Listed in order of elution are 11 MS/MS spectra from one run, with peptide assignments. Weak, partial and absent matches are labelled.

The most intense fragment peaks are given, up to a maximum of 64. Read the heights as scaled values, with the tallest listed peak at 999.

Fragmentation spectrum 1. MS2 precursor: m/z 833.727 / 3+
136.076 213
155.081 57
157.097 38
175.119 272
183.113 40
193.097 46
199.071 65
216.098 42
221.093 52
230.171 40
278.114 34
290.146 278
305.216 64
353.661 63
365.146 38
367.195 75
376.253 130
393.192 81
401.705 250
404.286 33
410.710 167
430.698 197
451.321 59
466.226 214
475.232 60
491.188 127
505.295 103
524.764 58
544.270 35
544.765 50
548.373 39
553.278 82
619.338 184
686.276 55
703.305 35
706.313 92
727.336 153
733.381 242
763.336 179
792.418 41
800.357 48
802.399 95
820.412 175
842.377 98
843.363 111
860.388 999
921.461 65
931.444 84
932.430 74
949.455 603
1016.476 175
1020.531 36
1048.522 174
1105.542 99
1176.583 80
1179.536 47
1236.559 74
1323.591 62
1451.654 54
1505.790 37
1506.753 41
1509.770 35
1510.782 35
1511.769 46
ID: [TMTpro]-AENNSEVGASGYGVPGPTW[Dioxidation]DR
Certainty: 90%
Lower-ranked matches: none found
Chemical formula: C100[13C]7H160N28[15N]2O39
Measured neutral mass: 2498.159 Da
Annotation: 136.076 imm(Y), 155.081 int(PG), 157.097 int(VG), 175.119 y(1), 193.097 int(GY-28), 216.098 int(GAS), 221.093 int(GY), 278.114 int(GYG), 290.146 y(2), 305.216 intact tag, 353.661 y(5)^2+, 365.146 int(SGYG), 376.253 b(1), 430.698 y(7)^2+, 491.188 y(3)-17, 505.295 b(2), 619.338 b(3), 686.276 int(PGPTW[Dioxidation]D), 706.313 y(5), 733.381 b(4), 763.336 y(6), 792.418 a(5), 802.399 b(5)-18, 820.412 b(5), 842.377 y(7)-18, 843.363 y(7)-17, 860.388 y(7), 921.461 a(6), 931.444 b(6)-18, 932.430 b(6)-17, 949.455 b(6), 1016.476 y(9), 1020.531 a(7), 1048.522 b(7), 1105.542 b(8), 1176.583 b(9), 1179.536 y(10), 1236.559 y(11), 1323.591 y(12), 1451.654 y(14)

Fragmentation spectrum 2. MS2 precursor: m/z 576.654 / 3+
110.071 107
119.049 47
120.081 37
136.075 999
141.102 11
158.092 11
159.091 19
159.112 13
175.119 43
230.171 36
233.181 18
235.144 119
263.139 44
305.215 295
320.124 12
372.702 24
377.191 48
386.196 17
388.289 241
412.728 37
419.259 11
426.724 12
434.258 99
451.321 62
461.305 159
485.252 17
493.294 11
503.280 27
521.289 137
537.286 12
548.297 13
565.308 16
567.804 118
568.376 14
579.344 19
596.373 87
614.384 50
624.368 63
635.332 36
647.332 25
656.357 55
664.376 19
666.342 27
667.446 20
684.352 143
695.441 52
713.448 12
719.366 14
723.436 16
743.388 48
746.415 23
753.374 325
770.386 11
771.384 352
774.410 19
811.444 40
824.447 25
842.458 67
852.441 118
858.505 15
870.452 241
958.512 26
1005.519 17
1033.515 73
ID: unknown
Measured neutral mass: 1726.940 Da

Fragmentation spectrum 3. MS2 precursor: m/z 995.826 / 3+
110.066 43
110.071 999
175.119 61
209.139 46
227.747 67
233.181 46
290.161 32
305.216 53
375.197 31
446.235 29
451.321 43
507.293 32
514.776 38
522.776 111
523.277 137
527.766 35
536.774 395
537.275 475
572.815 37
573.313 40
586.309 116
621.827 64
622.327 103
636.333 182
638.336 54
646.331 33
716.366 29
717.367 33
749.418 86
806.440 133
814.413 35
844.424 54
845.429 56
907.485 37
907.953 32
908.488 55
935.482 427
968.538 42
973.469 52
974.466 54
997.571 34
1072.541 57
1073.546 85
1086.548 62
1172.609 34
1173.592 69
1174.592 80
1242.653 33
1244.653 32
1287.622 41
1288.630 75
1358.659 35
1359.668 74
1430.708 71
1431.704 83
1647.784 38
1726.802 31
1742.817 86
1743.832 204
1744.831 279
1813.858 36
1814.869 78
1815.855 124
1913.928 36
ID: [TMTpro]-MAEIGEHVAPSEAAN[Deamidated]SLEQAQAAAER
Certainty: 55%
Lower-ranked matches: [TMTpro]-MAEIGEHVAPSEAANSLEQAQAAAER via the M+1 peak 5%; none of these 40%
Measured neutral mass: 2984.456 Da
Annotation (best match): 110.071 imm(H), 175.119 y(1), 305.216 intact tag, 375.197 y(3), 446.235 y(4), 507.293 b(2), 527.766 b(7)-18^2+, 536.774 b(7)^2+, 537.275 b(7)^2+ 13C, 586.309 b(8)^2+, 621.827 b(9)^2+, 636.333 b(3), 716.366 y(7), 749.418 b(4), 806.440 b(5), 844.424 y(8), 845.429 y(8) 13C, 907.485 a(6), 935.482 b(6), 973.469 y(9), 974.466 y(9) 13C, 1072.541 b(7), 1086.548 y(10), 1173.592 y(11), 1174.592 y(11) 13C, 1242.653 b(9), 1288.630 y(12), 1359.668 y(13), 1430.708 y(14), 1431.704 y(14) 13C, 1726.802 y(17)-17, 1743.832 y(17), 1744.831 y(17) 13C, 1814.869 y(18), 1913.928 y(19)

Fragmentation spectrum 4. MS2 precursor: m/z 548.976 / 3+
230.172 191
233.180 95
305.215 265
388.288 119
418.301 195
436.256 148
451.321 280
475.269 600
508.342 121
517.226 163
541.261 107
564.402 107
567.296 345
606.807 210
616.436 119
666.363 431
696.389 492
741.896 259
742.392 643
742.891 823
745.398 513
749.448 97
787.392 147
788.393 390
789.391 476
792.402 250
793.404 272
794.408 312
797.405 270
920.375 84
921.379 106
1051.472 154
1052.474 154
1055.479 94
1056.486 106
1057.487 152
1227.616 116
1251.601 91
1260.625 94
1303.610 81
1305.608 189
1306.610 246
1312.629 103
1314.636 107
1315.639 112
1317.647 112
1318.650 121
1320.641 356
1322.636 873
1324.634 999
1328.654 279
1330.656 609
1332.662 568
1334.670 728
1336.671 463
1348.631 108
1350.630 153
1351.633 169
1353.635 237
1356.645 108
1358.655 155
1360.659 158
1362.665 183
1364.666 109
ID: unknown
Measured neutral mass: 1643.906 Da

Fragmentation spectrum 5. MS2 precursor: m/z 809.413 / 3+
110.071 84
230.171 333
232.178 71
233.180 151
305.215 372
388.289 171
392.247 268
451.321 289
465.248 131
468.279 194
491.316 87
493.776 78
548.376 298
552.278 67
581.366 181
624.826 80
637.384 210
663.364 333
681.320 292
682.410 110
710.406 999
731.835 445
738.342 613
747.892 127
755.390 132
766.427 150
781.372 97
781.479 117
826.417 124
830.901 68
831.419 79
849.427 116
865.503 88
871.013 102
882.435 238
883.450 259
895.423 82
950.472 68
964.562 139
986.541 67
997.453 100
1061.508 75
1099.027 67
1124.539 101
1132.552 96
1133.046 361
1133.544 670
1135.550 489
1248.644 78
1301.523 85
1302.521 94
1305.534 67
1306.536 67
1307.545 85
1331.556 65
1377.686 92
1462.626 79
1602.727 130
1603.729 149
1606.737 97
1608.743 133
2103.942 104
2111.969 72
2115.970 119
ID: [TMTpro]-SVGDGETVEFDVVEGEK[TMTpro] with a sodium ion in place of a proton (+21.982 Da) (unlocalised)
Certainty: 90%
Lower-ranked matches: none found
Measured neutral mass: 2425.217 Da
Annotation: 305.215 intact tag, 392.247 b(1), 451.321 y(1), 491.316 b(2), 624.826 y(8)^2+, 637.384 y(3), 663.364 b(4), 766.427 y(4), 831.419 b(6)-18, 849.427 b(6), 865.503 y(5), 882.435 y(13)^2+, 950.472 b(7), 964.562 y(6), 1248.644 y(8), 1377.686 y(9)

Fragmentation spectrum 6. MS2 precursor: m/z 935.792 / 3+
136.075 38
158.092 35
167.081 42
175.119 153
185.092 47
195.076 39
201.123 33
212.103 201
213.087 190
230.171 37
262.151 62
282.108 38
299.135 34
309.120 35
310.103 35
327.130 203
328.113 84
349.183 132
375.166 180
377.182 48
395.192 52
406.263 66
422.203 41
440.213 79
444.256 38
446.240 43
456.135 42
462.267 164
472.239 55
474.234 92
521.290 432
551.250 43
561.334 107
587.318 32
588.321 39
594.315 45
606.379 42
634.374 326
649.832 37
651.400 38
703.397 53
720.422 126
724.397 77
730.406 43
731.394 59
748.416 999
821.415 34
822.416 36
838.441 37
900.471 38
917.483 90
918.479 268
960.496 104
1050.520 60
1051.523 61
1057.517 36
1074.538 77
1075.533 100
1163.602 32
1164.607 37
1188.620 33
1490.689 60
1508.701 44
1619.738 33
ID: none found
Measured neutral mass: 2804.354 Da

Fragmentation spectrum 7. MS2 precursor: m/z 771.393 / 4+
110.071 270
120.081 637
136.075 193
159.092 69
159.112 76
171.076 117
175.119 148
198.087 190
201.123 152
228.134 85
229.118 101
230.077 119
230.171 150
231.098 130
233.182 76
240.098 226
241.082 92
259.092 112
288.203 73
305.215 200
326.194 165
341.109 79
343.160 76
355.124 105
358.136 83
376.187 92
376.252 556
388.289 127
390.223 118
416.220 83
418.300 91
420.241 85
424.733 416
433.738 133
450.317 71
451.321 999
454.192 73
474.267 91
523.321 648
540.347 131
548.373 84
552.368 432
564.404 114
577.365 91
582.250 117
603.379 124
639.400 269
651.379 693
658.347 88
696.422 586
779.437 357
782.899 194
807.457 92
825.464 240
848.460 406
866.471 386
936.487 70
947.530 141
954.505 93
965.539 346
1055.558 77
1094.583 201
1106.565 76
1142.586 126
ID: [TMTpro]-AFQQSVEQDNLFDISTEEGSTK[TMTpro] via the M+1 peak
Certainty: 95%
Lower-ranked matches: none found
Chemical formula: C121[13C]14H211N29[15N]4O48
Measured neutral mass: 3081.543 Da (M+1 peak)
Annotation: 120.081 imm(F), 201.123 int(IS), 228.134 int(NL), 229.118 int(VE), 230.077 int(DN), 231.098 int(TE), 241.082 int(EE-18), 259.092 int(EE), 305.215 intact tag, 343.160 int(DNL), 358.136 int(QDN), 376.187 int(LFD), 376.252 b(1), 451.321 y(1), 523.321 b(2), 552.368 y(2), 639.400 y(3), 651.379 b(3), 696.422 y(4), 779.437 b(4), 807.457 y(5)-18, 825.464 y(5), 848.460 b(5)-18, 866.471 b(5), 947.530 b(6)-18, 954.505 y(6), 965.539 b(6), 1055.558 y(7), 1094.583 b(7), 1142.586 y(8)

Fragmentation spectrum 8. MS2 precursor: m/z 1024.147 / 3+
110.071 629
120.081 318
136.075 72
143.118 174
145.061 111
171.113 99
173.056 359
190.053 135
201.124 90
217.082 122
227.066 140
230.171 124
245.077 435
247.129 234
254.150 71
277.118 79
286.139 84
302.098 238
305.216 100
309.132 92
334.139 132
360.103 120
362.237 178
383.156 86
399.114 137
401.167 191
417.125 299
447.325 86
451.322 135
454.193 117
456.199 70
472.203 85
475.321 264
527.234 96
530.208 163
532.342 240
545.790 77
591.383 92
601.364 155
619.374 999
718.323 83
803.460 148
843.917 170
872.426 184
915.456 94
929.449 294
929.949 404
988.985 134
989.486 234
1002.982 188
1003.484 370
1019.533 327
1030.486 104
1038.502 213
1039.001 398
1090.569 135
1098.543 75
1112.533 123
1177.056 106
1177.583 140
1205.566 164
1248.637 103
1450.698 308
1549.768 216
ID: [TMTpro]-GIGSPSTDASASDVHGN[Deamidated]FAFEGIGDEDL
Certainty: 45%
Lower-ranked matches: [TMTpro]-GIGSPSTDASASDVHGNFAFEGIGDEDL via the M+1 peak 40%
Measured neutral mass: 3069.419 Da
Annotation (best match): 110.071 imm(H), 120.081 imm(F), 143.118 int(IG-28), 145.061 int(GS), 171.113 int(IG), 173.056 int(GN[Deamidated]), 217.082 int(TD), 227.066 int(DE-18), 245.077 int(DE), 247.129 y(2), 277.118 int(FE), 286.139 int(PST), 302.098 int(GDE), 305.216 intact tag, 334.139 int(N[Deamidated]FA), 360.103 int(DED), 362.237 b(1), 401.167 int(PSTD), 417.125 int(GDED), 447.325 a(2), 472.203 int(PSTDA), 475.321 b(2), 530.208 y(5)-18, 532.342 b(3), 591.383 a(4), 601.364 b(4)-18, 619.374 b(4), 718.323 y(7), 803.460 b(6), 843.917 b(15)^2+, 872.426 b(16)^2+, 929.949 b(17)^2+, 1003.484 b(18)^2+, 1019.533 b(8), 1030.486 b(19)-17^2+, 1039.001 b(19)^2+, 1090.569 b(9), 1112.533 b(20)^2+, 1177.056 b(21)^2+, 1205.566 b(22)^2+, 1248.637 b(11), 1450.698 b(13), 1549.768 b(14)

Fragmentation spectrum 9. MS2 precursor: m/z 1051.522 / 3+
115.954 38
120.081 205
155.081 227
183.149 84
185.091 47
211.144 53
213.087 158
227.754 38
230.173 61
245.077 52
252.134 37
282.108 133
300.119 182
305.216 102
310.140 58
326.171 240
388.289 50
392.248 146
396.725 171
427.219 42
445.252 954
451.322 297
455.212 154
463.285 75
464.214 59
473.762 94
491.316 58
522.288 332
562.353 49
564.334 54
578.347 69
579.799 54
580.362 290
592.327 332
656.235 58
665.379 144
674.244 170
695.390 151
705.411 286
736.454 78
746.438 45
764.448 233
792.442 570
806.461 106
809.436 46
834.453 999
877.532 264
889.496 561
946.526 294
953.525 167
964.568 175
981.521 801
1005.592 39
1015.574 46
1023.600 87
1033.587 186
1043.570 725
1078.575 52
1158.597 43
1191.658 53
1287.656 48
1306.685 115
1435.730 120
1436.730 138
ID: [TMTpro]-SAELEFPLDEPDSMGADPGPPDEK[TMTpro] via the M+1 peak
Certainty: 90%
Lower-ranked matches: none found
Chemical formula: C125[13C]14H213N27[15N]4O49S
Measured neutral mass: 3151.544 Da (M+1 peak)
Annotation: 120.081 imm(F), 155.081 int(PG), 183.149 int(PL-28), 185.091 int(PD-28), 211.144 int(PL), 213.087 int(PD), 245.077 int(DE), 252.134 int(PGP), 282.108 int(PDS-18), 300.119 int(PDS), 305.216 intact tag, 310.140 int(PPD), 326.171 int(PLD), 392.248 b(1), 396.725 y(4)^2+, 445.252 y(5)^2+, 451.322 y(1), 455.212 int(PLDE), 463.285 b(2), 464.214 int(PGPPD), 473.762 y(6)^2+, 522.288 y(7)^2+, 562.353 y(2)-18, 564.334 a(3), 579.799 y(8)^2+, 580.362 y(2), 592.327 b(3), 695.390 y(3), 705.411 b(4), 792.442 y(4), 806.461 a(5), 834.453 b(5), 889.496 y(5), 946.526 y(6), 953.525 a(6), 981.521 b(6), 1043.570 y(7), 1078.575 b(7), 1158.597 y(8), 1191.658 b(8), 1306.685 b(9), 1435.730 b(10), 1436.730 b(10) 13C

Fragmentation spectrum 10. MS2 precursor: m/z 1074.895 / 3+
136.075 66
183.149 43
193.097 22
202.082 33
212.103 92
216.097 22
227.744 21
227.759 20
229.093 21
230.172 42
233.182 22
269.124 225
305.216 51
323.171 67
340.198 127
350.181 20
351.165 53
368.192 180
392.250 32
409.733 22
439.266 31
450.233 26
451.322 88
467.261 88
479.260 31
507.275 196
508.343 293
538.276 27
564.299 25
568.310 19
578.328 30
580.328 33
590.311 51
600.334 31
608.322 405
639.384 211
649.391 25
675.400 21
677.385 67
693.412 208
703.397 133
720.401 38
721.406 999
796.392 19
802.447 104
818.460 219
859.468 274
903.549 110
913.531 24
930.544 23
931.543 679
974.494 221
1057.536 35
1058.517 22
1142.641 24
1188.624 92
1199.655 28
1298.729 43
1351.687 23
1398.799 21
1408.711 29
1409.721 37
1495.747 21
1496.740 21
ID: [TMTpro]-SDTIPIPNGVVTNNSGYITN[Deamidated]GYMGK[TMTpro] via the M+1 peak
Certainty: 90%
Lower-ranked matches: none found
Chemical formula: C129[13C]14H227N31[15N]4O46S
Measured neutral mass: 3221.663 Da (M+1 peak)
Annotation: 136.075 imm(Y), 202.082 int(NS), 212.103 int(PN), 216.097 int(TN), 229.093 int(NN), 269.124 int(PNG), 305.216 intact tag, 368.192 int(PNGV), 392.250 b(1), 451.322 y(1), 467.261 int(PNGVV), 479.260 int(PIPNG), 507.275 b(2), 508.343 y(2), 538.276 y(7)^2+, 568.310 int(PNGVVT), 578.328 int(PIPNGV), 580.328 a(3), 590.311 b(3)-18, 608.322 b(3), 639.384 y(3), 693.412 a(4), 703.397 b(4)-18, 721.406 b(4), 796.392 y(12)-18^2+, 802.447 y(4), 818.460 b(5), 859.468 y(5), 903.549 a(6), 913.531 b(6)-18, 931.543 b(6), 974.494 y(6), 1057.536 y(7)-18, 1058.517 y(7)-17, 1142.641 b(8), 1188.624 y(8), 1199.655 b(9), 1298.729 b(10), 1351.687 y(9), 1408.711 y(10), 1409.721 y(10) 13C, 1495.747 y(11), 1496.740 y(11) 13C

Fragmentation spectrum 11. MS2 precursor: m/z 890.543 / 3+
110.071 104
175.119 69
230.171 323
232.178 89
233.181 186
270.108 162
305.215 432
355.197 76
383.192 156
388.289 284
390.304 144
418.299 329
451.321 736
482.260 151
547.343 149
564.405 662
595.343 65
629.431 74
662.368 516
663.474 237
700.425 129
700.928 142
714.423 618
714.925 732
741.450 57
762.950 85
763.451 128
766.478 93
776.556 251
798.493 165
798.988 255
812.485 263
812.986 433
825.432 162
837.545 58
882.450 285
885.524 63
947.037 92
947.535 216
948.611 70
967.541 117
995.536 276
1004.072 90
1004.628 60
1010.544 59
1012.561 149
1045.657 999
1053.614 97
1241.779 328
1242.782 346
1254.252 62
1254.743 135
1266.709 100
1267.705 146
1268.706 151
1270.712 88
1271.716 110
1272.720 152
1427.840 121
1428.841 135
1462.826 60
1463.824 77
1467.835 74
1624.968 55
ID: [TMTpro]-IEDYGLK[TMTpro]PVPGDLVLK[TMTpro] via the M+1 peak
Certainty: 99%
Lower-ranked matches: none found
Chemical formula: C106[13C]21H209N21[15N]6O33
Measured neutral mass: 2668.607 Da (M+1 peak)
Annotation: 270.108 int(PGD), 305.215 intact tag, 383.192 int(PGDL), 390.304 a(1), 418.299 b(1), 451.321 y(1), 482.260 int(PGDLV), 547.343 b(2), 564.405 y(2), 595.343 int(PGDLVL), 629.431 int(K[TMTpro]PV), 662.368 b(3), 663.474 y(3), 714.423 b(7)^2+, 714.925 b(7)^2+ 13C, 762.950 b(8)^2+, 763.451 b(8)^2+ 13C, 766.478 int(YGLK[TMTpro]), 776.556 y(4), 812.485 b(9)^2+, 812.986 b(9)^2+ 13C, 825.432 b(4), 837.545 y(10)^2+, 882.450 b(5), 947.037 b(12)^2+, 947.535 b(12)^2+ 13C, 948.611 y(6), 967.541 a(6), 995.536 b(6), 1045.657 y(7), 1241.779 y(9), 1242.782 y(9) 13C, 1427.840 b(7), 1428.841 b(7) 13C

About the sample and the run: The sample is from Homo sapiens. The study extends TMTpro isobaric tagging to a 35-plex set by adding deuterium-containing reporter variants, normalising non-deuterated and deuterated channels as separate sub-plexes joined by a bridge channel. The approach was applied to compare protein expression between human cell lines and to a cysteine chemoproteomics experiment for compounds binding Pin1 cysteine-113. The sample: material: cells. Enzyme: trypsin. The spectra were recorded with HCD fragmentation.